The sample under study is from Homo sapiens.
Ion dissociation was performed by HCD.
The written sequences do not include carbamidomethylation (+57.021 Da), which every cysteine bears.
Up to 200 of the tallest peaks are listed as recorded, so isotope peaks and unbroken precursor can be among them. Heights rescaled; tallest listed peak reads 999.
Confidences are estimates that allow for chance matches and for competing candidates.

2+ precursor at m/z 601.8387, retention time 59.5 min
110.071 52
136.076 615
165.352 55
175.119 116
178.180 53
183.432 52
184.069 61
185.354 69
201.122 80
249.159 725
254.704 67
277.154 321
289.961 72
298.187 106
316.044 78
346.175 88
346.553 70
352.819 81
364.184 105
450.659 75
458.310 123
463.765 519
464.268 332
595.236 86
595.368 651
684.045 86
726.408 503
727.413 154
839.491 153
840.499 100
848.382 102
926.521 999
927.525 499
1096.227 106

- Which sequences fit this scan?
  YLSLMHAIVR (99%)

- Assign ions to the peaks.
  y8 926.521
a2 249.159
y5 595.368
imm Y 136.076
y8++ 463.765
y6 726.408
y8 13C 927.525
y8++ 13C 464.268
b2 277.154
y6 13C 727.413
y7 839.491
y4 458.310
y1 175.119
y5++ 298.187
b3 364.184
y7 13C 840.499
b3-H2O 346.175
LS internal 201.122
imm H 110.071

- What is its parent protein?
  NCK-interacting protein with SH3 domain (NCKIPSD, Q9NZQ3), residues 660 to 669.